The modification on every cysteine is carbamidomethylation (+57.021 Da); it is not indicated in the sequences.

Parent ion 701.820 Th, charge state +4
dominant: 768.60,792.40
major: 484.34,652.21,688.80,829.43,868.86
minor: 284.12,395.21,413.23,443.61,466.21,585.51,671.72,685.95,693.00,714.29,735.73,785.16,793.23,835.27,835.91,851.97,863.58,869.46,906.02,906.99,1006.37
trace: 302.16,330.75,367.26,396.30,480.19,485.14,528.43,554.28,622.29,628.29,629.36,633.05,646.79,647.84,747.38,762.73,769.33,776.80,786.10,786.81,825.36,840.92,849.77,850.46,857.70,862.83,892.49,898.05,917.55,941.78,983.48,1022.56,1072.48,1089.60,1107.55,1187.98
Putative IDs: {"EATEAYEEALEVVNSFHNWGESHR": "confident, 99%"}
Modifications: none
Formula: C122H174N34O43
Share of listed intensity explained: 53%
Backbone bonds with an ion: 12 of 23
Source protein: Tetratricopeptide repeat (Tb06.4F7.470, Q585Z1)
Location: 228-251
Protein's organism: Trypanosoma brucei
Order not shown by the fragments: E1-A2, E7-A9, N14-F16, H17-G20, E21-R24
Fragment matches:
ion	m/z
y4	528.43
y8	1022.56
y11++	685.95
y12++	735.73
y13++	785.16
y15++	906.02
y18+++	714.29
y19+++	768.60
y20+++	792.40
y21+++	835.27
y22+++	868.86
b3	302.16
b10	1107.55
b3-H2O	284.12
b4-H2O	413.23
b5-H2O	484.34
b5-H2O M+1	485.14

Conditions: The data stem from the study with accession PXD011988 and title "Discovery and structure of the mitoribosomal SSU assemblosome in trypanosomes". This sample is of Trypanosoma brucei brucei TREU927 origin. Conditions of this sample: strain: TREU927; material: affinity-purified mitoribosomal small subunit assembly intermediate. The digesting enzyme was trypsin. The peptides were measured on LTQ Orbitrap Elite. Fragment masses are of low resolution, good to about 0.5 m/z.